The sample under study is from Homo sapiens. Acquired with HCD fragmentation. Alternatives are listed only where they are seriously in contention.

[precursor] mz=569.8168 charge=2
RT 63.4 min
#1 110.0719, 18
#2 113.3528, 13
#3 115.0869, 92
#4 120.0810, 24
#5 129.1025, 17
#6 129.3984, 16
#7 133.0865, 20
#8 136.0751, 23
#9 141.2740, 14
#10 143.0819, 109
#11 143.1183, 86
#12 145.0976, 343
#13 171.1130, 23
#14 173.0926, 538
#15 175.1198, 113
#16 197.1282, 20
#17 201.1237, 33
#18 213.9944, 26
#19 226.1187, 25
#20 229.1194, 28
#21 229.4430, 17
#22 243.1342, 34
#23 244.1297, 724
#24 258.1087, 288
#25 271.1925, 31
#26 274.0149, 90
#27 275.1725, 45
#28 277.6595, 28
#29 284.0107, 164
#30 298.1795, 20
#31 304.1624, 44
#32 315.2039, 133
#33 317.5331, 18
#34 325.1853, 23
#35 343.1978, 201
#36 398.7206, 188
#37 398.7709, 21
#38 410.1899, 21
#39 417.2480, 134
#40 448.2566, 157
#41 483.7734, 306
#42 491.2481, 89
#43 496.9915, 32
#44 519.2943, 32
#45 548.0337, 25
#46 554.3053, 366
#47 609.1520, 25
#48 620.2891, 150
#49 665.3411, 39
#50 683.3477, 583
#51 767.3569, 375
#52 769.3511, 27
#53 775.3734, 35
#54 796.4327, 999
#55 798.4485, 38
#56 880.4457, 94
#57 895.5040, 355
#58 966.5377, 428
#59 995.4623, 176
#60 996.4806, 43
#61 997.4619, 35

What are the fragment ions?
| m/z | ion |
|---|---|
| 175.1198 | y1 |
| 304.1624 | y2 |
| 417.2480 | y3 |
| 554.3053 | y4 |
| 683.3477 | y5 |
| 796.4327 | y6 |
| 398.7206 | y6(2+) |
| 895.5040 | y7 |
| 448.2566 | y7(2+) |
| 966.5377 | y8 |
| 483.7734 | y8(2+) |
| 519.2943 | y9(2+) |
| 173.0926 | b2 |
| 244.1297 | b3 |
| 343.1978 | b4 |
| 665.3411 | y5-H2O |
| 226.1187 | b3-H2O |
| 325.1853 | b4-H2O |
| 145.0976 | a2 |
| 315.2039 | a4 |
| 115.0869 | int(AA-CO) |
| 143.0819 | int(AA) |
| 143.1183 | int(AV-CO) |
| 171.1130 | int(AV) |
| 243.1342 | int(IE) |
| 110.0719 | immonium H |

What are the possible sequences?
- TAAVIEHLER [0.99]

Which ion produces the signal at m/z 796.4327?
m/z 796.4327 is identified as y6, representing the last 6 residues (IEHLER), charge 1+.

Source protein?
Glutamyl-tRNA(Gln) amidotransferase subunit C, mitochondrial (GATC, O43716), residues 33 to 42.